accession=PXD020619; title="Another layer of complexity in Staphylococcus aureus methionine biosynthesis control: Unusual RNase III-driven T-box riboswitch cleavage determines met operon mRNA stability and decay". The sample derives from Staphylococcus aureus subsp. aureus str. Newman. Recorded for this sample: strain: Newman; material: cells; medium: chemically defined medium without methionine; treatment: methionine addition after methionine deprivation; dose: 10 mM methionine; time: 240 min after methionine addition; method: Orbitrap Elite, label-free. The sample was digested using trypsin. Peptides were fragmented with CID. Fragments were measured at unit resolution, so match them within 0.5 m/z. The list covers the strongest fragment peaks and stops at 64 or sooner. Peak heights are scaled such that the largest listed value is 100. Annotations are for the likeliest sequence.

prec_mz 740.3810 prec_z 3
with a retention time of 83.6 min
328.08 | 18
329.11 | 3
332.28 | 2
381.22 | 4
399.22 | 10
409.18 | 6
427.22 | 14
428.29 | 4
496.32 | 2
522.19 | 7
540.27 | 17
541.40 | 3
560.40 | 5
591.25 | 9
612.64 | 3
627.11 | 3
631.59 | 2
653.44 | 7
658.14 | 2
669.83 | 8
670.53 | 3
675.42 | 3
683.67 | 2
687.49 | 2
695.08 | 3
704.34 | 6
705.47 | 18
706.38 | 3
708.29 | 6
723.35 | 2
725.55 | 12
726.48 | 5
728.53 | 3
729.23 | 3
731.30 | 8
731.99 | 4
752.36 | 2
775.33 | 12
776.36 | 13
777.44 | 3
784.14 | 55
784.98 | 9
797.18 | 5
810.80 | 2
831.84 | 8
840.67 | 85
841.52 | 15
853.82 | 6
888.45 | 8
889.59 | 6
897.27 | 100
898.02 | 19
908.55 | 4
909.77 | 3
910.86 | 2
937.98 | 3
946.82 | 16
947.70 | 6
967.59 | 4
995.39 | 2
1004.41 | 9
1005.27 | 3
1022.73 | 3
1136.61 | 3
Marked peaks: 332.28 -> y3; 560.40 -> y5; 675.42 -> y6; 967.59 -> y8; 784.14 -> y13 2+; 840.67 -> y14 2+; 897.27 -> y15 2+; 946.82 -> y16 2+; 1004.41 -> y17 2+; 328.08 -> b3; 427.22 -> b4; 540.27 -> b5; 653.44 -> b6; 752.36 -> b7; 725.55 -> y12-H2O 2+; 399.22 -> a4; 669.83 -> y11 2+ or y17 3+; 888.45 -> y15-NH3 2+ or y15-H2O 2+; 428.29 -> b4 M+1; 541.40 -> b5 M+1
Proposed sequence: [+26.0157]-EGDVLLVENTRYEDLDGKK (0.85) / another sequence or form (0.15)
PTMs: an acetaldehyde adduct on the N-terminus; Matched intensity: 62%; Bonds covered: 10 of 18; Protein: Phosphoglycerate kinase (pgk, A6QF82); Position in protein: 109-127; Organism: Staphylococcus aureus; Residues whose order the peaks leave open: E1-G2, E8-R11, Y12-E13, L15-D16, G17-K19